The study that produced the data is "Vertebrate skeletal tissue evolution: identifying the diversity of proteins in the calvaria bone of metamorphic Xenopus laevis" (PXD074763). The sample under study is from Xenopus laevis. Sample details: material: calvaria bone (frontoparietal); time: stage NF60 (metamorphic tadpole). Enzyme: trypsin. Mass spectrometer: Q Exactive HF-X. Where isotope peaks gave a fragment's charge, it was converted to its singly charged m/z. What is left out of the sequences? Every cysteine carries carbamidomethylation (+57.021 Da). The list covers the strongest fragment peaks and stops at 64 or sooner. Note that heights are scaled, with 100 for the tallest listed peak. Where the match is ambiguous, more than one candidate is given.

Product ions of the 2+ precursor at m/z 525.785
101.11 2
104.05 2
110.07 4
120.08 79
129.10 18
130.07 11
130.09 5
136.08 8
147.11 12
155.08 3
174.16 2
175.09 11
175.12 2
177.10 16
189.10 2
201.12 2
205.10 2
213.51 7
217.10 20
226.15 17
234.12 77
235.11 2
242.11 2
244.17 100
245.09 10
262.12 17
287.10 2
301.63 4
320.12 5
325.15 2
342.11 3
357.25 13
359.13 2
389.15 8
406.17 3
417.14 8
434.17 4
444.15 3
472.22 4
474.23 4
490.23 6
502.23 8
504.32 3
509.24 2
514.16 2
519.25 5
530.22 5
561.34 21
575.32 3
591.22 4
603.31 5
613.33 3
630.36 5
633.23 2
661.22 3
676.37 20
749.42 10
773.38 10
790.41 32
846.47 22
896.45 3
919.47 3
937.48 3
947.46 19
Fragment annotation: y1 +K 147.11; y2 +P 244.17; y3 +I 357.25; y4 +F 504.32; y7 +GST 749.42; y8 +P 846.47; b2 +GF 205.10; y1-H2O 129.10; y1-NH3 130.09; y2-H2O 226.15; a2 177.10; internal PGS 242.11; internal PGSTF 490.23; internal PGSTFI 603.31; imm. K 101.11; imm. F 120.08
Possible identities:
- GFPGSTFIPK | 99%
Elemental formula: C51H75N11O13 | Calculated mass: 1049.5546 Da | Share of listed intensity explained: 45% | Bond coverage: 6 of 9 | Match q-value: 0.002 | Neutral mass: 1049.555 Da